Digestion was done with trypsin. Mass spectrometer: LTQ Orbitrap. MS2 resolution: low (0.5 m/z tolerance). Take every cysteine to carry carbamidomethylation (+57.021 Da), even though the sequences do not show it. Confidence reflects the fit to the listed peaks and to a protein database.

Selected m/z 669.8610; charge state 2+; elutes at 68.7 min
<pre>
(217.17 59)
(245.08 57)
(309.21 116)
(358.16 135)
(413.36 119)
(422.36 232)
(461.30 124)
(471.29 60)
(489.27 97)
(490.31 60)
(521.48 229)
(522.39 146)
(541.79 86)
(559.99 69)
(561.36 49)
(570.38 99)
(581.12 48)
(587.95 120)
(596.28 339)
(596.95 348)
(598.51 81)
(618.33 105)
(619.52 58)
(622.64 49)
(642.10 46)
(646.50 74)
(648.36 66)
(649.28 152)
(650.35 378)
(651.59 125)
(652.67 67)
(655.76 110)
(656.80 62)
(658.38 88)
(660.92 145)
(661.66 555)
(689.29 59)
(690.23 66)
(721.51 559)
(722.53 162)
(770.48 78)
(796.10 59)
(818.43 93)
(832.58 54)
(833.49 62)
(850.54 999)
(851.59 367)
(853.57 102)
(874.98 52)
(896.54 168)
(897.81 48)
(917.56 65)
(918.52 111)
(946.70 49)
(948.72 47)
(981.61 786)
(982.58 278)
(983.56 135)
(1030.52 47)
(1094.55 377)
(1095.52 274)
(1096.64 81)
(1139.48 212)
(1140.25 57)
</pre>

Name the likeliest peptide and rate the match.
FPLMEAEVLQR[+6.0201], 99%

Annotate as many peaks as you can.
y2 +QR[+6.0201] at 309.21, y3 +L at 422.36, y4 +V at 521.48, y5 +E at 650.35, y6 +A at 721.51, y7 +E at 850.54, y8 +M at 981.61, y9 +L at 1094.55, y10++ +P at 596.28, b2 +FP at 245.08, b3 +L at 358.16, b4 +M at 489.27, b5 +E at 618.33, b6 +A at 689.29, b7 +E at 818.43, b8 +V at 917.56, b9 +L at 1030.52, y7-H2O at 832.58, y7-NH3 at 833.49, b4-H2O at 471.29, a2 at 217.17, a4 at 461.30, precursor-H2O++ at 660.92, y6 13C at 722.53, y7 13C at 851.59, y8 13C at 982.58, y9 13C at 1095.52

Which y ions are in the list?
y2, y3, y4, y5, y6, y7, y8, y9 and y10.

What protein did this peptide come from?
Kelch-like protein 22 (Klhl22, Q99JN2), residues 246 to 256.

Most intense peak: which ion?
It is y7 at m/z 850.54: the last 7 residues (EAEVLQR), charge 1+.

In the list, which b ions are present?
b2, b3, b4, b5, b6, b7, b8 and b9.